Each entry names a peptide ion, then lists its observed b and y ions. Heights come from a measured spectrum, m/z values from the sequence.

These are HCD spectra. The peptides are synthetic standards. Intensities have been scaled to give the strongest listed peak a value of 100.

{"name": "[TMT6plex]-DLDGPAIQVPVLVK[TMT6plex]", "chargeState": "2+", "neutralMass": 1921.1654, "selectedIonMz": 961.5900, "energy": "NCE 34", "ms2": {"345.197": [22, "b1"],"376.276": [49, "y1"],"458.281": [13, "b2"],"475.344": [22, "y2"],"573.308": [100, "b3"],"588.428": [22, "y3"],"630.330": [19, "b4"],"687.497": [2, "y4"],"727.382": [3, "b5"],"784.549": [100, "y5"],"798.419": [30, "b6"],"911.504": [32, "b7"],"1011.676": [18, "y7"],"1039.562": [38, "b8"],"1124.760": [6, "y8"],"1138.631": [42, "b9"],"1195.798": [2, "y9"],"1292.850": [7, "y10"],"1334.752": [5, "b11"],"1349.872": [27, "y11"],"1447.836": [5, "b12"],"1464.899": [3, "y12"],"1546.904": [4, "b13"],"1577.983": [2, "y13"]}}

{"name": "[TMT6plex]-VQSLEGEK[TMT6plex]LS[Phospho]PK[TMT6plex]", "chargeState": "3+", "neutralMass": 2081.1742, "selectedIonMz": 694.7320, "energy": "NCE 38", "ms2": {"329.239": [39, "b1"],"376.276": [25, "y1"],"457.297": [14, "b2"],"473.328": [100, "y2"],"544.329": [9, "b3"],"648.870": [3, "y7^2+"],"657.413": [19, "b4"],"665.393": [30, "b8^2+"],"721.935": [18, "b9^2+"],"786.456": [18, "b5"],"843.477": [4, "b6"],"972.520": [7, "b7"]}}

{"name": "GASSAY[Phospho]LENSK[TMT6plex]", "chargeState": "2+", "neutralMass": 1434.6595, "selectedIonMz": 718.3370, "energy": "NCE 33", "ms2": {"129.066": [6, "b2"],"216.098": [7, "b3"],"303.130": [4, "b4"],"374.167": [9, "b5"],"376.276": [37, "y1"],"410.242": [1, "y5^2+"],"463.308": [51, "y2"],"531.757": [2, "y6^2+"],"567.276": [5, "y7^2+"],"577.351": [89, "y3"],"610.792": [6, "y8^2+"],"617.197": [10, "b6"],"654.308": [3, "y9^2+"],"706.393": [100, "y4"],"730.281": [4, "b7"],"819.477": [84, "y5"],"859.323": [3, "b8"],"973.366": [2, "b9"],"1062.507": [49, "y6"],"1133.544": [14, "y7"],"1220.576": [3, "y8"]}}